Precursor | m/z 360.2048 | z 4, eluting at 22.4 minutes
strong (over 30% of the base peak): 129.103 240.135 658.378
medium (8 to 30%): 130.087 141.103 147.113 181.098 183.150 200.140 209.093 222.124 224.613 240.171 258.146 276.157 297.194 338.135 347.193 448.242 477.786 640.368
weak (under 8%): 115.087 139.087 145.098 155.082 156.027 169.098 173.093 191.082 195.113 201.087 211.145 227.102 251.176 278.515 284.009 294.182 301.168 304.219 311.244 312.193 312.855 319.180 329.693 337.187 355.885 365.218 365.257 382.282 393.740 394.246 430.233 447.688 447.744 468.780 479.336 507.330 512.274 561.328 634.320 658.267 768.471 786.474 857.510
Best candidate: EPEKPAKPLTAEK
Assignment confidence: 99%
Order not fixed by the main ion series: E1-P2, E3-K4
Explained peaks:
y1-H2O: 129.10
y1-NH3: 130.09
y1: 147.11
b2-H2O: 209.09
b2: 227.10
y2-H2O: 258.15
y2: 276.16
int PLT-H2O: 294.18
int KPA: 297.19
int PLT: 312.19
y6^2+: 329.69
b3-H2O: 338.14
y3: 347.19
y7^2+: 393.74
int PAKP: 394.25
y4-H2O: 430.23
y4: 448.24
y9-H2O^2+: 468.78
y9^2+: 477.79
int PAKPL: 507.33
int PLTAE: 512.27
y5: 561.33
b6-H2O: 634.32
y6-H2O: 640.37
y6: 658.38
y7: 786.47
y8: 857.51

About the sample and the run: The sample comes from Homo sapiens. enzyme=trypsin. Fragmented by HCD.